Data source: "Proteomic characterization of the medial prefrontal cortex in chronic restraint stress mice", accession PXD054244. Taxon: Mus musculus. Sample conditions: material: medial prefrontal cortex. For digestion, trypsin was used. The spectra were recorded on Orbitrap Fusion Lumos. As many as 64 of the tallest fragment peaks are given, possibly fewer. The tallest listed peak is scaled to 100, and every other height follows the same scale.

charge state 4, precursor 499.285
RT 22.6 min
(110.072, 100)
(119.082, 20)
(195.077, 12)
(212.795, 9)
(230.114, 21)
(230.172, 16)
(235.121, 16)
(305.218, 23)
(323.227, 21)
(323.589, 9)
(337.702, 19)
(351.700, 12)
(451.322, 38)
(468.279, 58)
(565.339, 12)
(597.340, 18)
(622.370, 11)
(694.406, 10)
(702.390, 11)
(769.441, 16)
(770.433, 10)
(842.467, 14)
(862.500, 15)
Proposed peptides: {"(tmtpro)-YPHVPPHPADQK(tmtpro)": 0.99}
Modified residues: a TMTpro tag on the N-terminus and a TMTpro tag on K12 | Molecular formula: C80[13C]14H142N20[15N]4O23 | Theoretical neutral mass: 1993.1031 Da | Matched intensity: 64% | Cleavages seen: 7 of 11 | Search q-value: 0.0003 | Taxon: Mus musculus | Order taken from the database: P5-H7, P8-A9, D10-Q11
Fragment matches: y1 at 451.322, y3 at 694.406, y5 at 862.500, y8++ at 597.340, b1 at 468.279, b2 at 565.339, b3 at 702.390, b3++ at 351.700, int. PH at 235.121, imm H at 110.072, tag ion at 305.218